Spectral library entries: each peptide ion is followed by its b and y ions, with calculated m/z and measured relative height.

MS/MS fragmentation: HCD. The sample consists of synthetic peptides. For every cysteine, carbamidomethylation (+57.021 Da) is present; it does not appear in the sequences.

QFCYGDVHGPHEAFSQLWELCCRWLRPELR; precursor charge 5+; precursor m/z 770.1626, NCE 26
175.119	44	y1
276.134	90	b2
288.203	100	y2
436.165	37	b3
520.275	26	y11^3
625.315	8	y13^3
720.651	14	b18^3
723.366	12	y10^2
734.707	10	y16^3
807.409	31	y18^3
928.460	31	y21^3
947.467	48	y22^3

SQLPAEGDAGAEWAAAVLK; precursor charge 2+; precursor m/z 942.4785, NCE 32
147.113	9	y1
216.098	100	b2
260.197	12	y2
329.182	16	b3
359.265	7	y3
430.302	7	y4
501.340	9	y5
572.377	9	y6
626.314	4	b6
758.456	12	y7
778.391	58	y16^2
834.933	12	y17^2
887.499	9	y8
958.536	4	y9
1015.557	20	y10
1086.594	16	y11
1201.621	5	y12
1258.643	27	y13
1387.685	13	y14
1458.722	12	y15
1555.775	38	y16
1668.859	2	y17

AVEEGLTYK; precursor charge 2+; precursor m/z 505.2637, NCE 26
147.113	2	y1
171.113	38	b2
300.155	4	b3
310.176	5	y2
411.224	12	y3
420.211	2	y7^2
429.198	1	b4
469.745	5	y8^2
486.219	1	b5
524.308	2	y4
581.329	16	y5
599.304	1	b6
700.351	1	b7
710.372	23	y6
839.415	100	y7
938.483	3	y8

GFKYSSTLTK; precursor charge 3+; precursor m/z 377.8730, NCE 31
147.113	52	y1
181.126	4	y3^2
205.097	9	b2
231.650	4	y4^2
248.160	100	y2
333.192	6	b3
361.245	48	y3
462.292	28	y4
464.261	7	y8^2
549.324	14	y5
583.287	13	b5
636.356	12	y6
670.320	5	b6
799.420	12	y7

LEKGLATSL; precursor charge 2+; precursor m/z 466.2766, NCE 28
132.102	62	y1
219.134	100	y2
243.134	21	b2
306.689	1	b6^2
320.182	10	y3
357.213	4	b7^2
371.229	3	b3
391.219	3	y4
428.250	5	b4
504.303	1	y5
541.334	16	b5
561.324	1	y6
612.372	26	b6
689.419	45	y7
713.419	36	b7
800.451	33	b8
818.462	24	y8

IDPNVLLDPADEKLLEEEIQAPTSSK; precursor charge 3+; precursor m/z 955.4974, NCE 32
147.113	5	y1
229.118	10	b2
234.145	6	y2
321.177	11	y3
326.171	3	b3
422.225	5	y4
440.214	9	b4
519.277	88	y5
539.282	39	b5
590.314	46	y6
652.366	45	b6
718.373	24	y7
765.451	4	b7
786.928	6	y14^2
831.457	23	y8
851.449	9	y15^2
880.477	4	b8
908.962	4	y16^2
944.481	5	y17^2
960.500	16	y9
977.530	2	b9
993.007	100	y18^2
1050.521	29	y19^2
1089.542	26	y10
1107.063	28	y20^2
1163.594	37	b11
1163.605	37	y21^2
1213.139	8	y22^2
1218.585	30	y11
1270.161	4	y23^2
1318.687	6	y24^2
1331.669	29	y12
1444.753	16	y13
1572.848	4	y14
1701.891	5	y15
1985.007	2	y18

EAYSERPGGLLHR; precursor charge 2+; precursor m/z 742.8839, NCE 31
175.119	100	y1
201.087	9	b2
312.178	8	y2
364.150	6	b3
425.262	7	y3
453.275	40	y8^2
517.796	6	y9^2
642.844	6	y11^2
655.828	6	b12^2
678.363	60	y12^2
736.326	22	b6
749.442	56	y7
1173.590	14	b11
1310.649	58	b12